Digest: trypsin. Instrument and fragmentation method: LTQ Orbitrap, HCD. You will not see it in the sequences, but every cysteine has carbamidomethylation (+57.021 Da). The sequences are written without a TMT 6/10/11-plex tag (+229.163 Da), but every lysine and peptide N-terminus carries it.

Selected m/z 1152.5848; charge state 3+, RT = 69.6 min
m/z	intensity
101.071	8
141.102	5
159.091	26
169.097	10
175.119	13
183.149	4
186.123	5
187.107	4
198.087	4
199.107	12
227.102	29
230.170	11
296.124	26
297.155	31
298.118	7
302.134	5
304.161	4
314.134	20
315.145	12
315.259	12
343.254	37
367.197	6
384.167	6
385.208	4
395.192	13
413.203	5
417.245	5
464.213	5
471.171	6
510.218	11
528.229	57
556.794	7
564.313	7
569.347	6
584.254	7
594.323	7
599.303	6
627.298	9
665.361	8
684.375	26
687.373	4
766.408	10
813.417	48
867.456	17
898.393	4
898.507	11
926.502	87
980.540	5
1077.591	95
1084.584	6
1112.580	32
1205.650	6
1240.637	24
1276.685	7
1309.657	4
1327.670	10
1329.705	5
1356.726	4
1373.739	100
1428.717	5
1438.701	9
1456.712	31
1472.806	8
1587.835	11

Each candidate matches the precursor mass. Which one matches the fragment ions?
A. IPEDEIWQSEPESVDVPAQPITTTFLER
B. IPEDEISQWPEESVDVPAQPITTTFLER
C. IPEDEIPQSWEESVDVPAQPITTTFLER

Answer: A

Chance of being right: 99%
What each peak is:
101.071 → immonium Q
141.102 → int PA-CO
159.091 → immonium W
169.097 → int PA
175.119 → y1
187.107 → int SV
199.107 → int PE-CO
227.102 → int PE
230.170 → whole tag
296.124 → int SEP-H2O
297.155 → int PAQ
302.134 → int SVD
304.161 → y2
314.134 → int SEP
315.145 → int WQ
315.259 → a1
343.254 → b1
413.203 → int PESV
417.245 → y3
471.171 → int PEDE
528.229 → int PESVD
564.313 → y4
569.347 → b3
584.254 → int PEDEI
594.323 → y10-H2O 2+
627.298 → int PESVDV
665.361 → y5
684.375 → b4
687.373 → y12 2+
766.408 → y6
813.417 → b5
867.456 → y7
898.507 → a6
926.502 → b6
980.540 → y8
1077.591 → y9
1084.584 → a7
1112.580 → b7
1205.650 → y10
1240.637 → b8
1276.685 → y11
1309.657 → b9-H2O
1327.670 → b9
1373.739 → y12
1428.717 → a10
1438.701 → b10-H2O
1456.712 → b10
1472.806 → y13
1587.835 → y14